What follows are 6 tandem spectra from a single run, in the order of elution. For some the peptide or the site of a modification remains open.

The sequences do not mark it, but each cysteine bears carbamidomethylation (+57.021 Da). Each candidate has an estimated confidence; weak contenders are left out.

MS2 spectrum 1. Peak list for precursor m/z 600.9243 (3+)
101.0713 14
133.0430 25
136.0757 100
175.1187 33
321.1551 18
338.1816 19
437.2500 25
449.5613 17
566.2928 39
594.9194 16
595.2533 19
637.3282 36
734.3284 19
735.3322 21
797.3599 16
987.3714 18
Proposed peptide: QDNDRSSSNCAEVYR - 0.90
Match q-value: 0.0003
Termini: one end was not made by the enzyme
Identified fragments: {"101.0713": "a1", "133.0430": "imm. C(cam)", "136.0757": "imm. Y", "175.1187": "y1", "321.1551": "y2-NH3", "338.1816": "y2", "437.2500": "y3", "566.2928": "y4", "594.9194": "p-H2O^3+", "595.2533": "p-NH3^3+", "637.3282": "y5", "797.3599": "y6", "987.3714": "b9-NH3"}

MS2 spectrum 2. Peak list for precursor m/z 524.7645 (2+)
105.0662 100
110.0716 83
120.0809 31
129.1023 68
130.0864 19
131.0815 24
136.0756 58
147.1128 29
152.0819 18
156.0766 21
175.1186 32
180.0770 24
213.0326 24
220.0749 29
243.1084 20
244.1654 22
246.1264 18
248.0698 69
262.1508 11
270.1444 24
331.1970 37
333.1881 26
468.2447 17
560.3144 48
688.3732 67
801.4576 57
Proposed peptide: SCLQNLASR - 0.99
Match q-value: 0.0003
Termini: one end was not made by the enzyme
Identified fragments: {"175.1186": "y1", "220.0749": "a2", "248.0698": "b2", "262.1508": "y2", "333.1881": "y3", "560.3144": "y5", "688.3732": "y6", "801.4576": "y7"}

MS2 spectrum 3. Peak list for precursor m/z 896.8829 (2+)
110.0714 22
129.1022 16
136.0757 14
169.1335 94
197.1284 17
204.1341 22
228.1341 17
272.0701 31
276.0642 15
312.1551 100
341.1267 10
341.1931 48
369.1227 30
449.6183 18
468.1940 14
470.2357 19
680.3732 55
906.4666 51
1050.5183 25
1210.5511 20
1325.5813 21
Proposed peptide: CQ(-17.03)PVDCGSPEPIEHGK - 0.75
Identified fragments: {"110.0714": "imm. H", "129.1022": "y1-H2O", "169.1335": "int(PV-CO)", "197.1284": "int(PV)", "204.1341": "y2", "272.0701": "b2", "276.0642": "int(DC)", "312.1551": "int(PVD)", "341.1267": "a3", "341.1931": "y3", "369.1227": "b3", "468.1940": "b4", "470.2357": "y4", "680.3732": "y6", "906.4666": "y8", "1050.5183": "y10", "1210.5511": "y11", "1325.5813": "y12"}

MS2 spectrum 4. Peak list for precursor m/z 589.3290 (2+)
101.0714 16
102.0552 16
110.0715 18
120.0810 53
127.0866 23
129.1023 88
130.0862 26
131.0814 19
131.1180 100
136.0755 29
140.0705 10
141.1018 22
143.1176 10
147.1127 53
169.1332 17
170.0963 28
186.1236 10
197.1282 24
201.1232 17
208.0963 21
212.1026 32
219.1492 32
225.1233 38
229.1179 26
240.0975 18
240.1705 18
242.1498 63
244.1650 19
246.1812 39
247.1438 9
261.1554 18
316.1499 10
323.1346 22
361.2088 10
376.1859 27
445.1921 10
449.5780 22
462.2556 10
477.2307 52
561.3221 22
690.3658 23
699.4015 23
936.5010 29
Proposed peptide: LQFVEVTDVK - 0.99
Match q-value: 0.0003
Termini: one end was not made by the enzyme
Identified fragments: {"101.0714": "imm. Q", "102.0552": "imm. E", "120.0810": "imm. F", "129.1023": "y1-H2O", "130.0862": "y1-NH3", "147.1127": "y1", "225.1233": "b2-NH3", "242.1498": "b2", "246.1812": "y2", "316.1499": "int(VTD)", "361.2088": "y3", "376.1859": "int(FVE)", "445.1921": "int(EVTD)", "462.2556": "y4", "561.3221": "y5", "690.3658": "y6", "936.5010": "y8"}

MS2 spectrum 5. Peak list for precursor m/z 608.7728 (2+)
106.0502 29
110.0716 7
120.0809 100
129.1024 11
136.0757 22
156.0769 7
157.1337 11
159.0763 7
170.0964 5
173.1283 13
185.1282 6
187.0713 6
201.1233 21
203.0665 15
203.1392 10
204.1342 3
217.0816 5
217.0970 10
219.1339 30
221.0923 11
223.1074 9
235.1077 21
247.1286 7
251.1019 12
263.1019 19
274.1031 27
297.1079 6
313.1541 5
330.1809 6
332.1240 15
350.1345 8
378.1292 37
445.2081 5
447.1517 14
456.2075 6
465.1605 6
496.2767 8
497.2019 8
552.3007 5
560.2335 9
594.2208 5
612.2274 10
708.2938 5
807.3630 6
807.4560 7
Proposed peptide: FDDFSLSDALS - 0.98
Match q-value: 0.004
Termini: one end was not made by the enzyme
Identified fragments: {"106.0502": "y1", "120.0809": "imm. F", "157.1337": "int(AL-CO)", "159.0763": "int(DA-CO)", "185.1282": "int(AL)", "187.0713": "int(DA)", "201.1233": "y2-H2O", "203.0665": "int(SD)", "219.1339": "y2", "235.1077": "a2", "263.1019": "b2", "274.1031": "int(SDA)", "350.1345": "a3", "378.1292": "b3", "465.1605": "int(DDFS)", "594.2208": "b5-H2O", "612.2274": "b5"}

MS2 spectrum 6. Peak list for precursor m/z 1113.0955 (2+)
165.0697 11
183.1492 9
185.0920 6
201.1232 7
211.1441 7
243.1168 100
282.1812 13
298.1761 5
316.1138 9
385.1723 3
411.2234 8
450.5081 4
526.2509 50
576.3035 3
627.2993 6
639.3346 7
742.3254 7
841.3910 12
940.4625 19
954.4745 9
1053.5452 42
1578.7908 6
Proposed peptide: VPTADLEDVLPLAEDITTILS - 0.90
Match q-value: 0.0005
Termini: one end was not made by the enzyme
Identified fragments: {"201.1232": "y2-H2O", "282.1812": "int(PLA)", "298.1761": "b3", "316.1138": "int(AED)", "385.1723": "int(PTAD)", "411.2234": "int(PLAE)", "526.2509": "int(PLAED)", "627.2993": "int(PTADLE)", "639.3346": "int(PLAEDI)", "841.3910": "b8", "940.4625": "b9", "1053.5452": "b10", "1578.7908": "b15"}

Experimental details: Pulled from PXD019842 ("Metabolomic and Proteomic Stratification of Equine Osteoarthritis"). Species sampled: Equus caballus. Recorded for this sample: material: synovial fluid; extract: ProteoMiner depleted. Enzymatic digestion was performed using trypsin. Spectra from Q Exactive.